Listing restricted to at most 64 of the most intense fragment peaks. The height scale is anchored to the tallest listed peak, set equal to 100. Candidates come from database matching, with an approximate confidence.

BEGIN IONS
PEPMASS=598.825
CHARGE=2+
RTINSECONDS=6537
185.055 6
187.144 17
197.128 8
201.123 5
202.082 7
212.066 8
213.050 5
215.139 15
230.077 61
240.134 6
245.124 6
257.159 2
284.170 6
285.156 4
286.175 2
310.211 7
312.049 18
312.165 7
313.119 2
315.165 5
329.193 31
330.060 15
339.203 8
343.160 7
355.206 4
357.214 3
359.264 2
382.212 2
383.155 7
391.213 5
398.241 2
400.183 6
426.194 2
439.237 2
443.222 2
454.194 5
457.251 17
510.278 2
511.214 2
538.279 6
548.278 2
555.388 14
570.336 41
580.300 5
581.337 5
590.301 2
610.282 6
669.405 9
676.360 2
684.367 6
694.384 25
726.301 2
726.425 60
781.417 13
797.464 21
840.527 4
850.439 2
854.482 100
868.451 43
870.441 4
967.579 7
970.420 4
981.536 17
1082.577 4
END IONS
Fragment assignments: 329.193 -> y3 | 457.251 -> y4 | 570.336 -> y5 | 669.405 -> y6 | 726.425 -> y7 | 797.464 -> y8 | 854.482 -> y9 | 230.077 -> b2 | 343.160 -> b3 | 400.183 -> b4 | 868.451 -> b9 | 312.165 -> y3-NH3 | 355.206 -> y7-NH3^2 | 212.066 -> b2-H2O | 213.050 -> b2-NH3 | 383.155 -> b4-NH3 | 454.194 -> b5-NH3 | 511.214 -> b6-NH3 | 610.282 -> b7-NH3 | 850.439 -> b9-H2O | 202.082 -> a2 | 315.165 -> a3 | 285.156 -> internal-NIG | 339.203 -> internal-IQP | 398.241 -> internal-GVIQ
Best hit: DNIGAGVIQPGR
Confidence in the match: 0.99
Mods: none | Chemical formula: C50H85N17O17 | Calculated monoisotopic mass: 1195.6309 Da | Explained intensity: 64% | Source protein: DNA-directed RNA polymerase II subunit RPB7 (POLR2G, P62487) | Position in protein: 52-63 | Neutral mass: 1195.635 Da | Residues whose order the peaks leave open: D1-N2, P10-R12

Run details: The sample under study is from Homo sapiens. Conditions of this sample: material: cell lysate tryptic digest; method: 1D RP UHPLC-MS/MS, 600 min gradient. Ion dissociation was performed by HCD.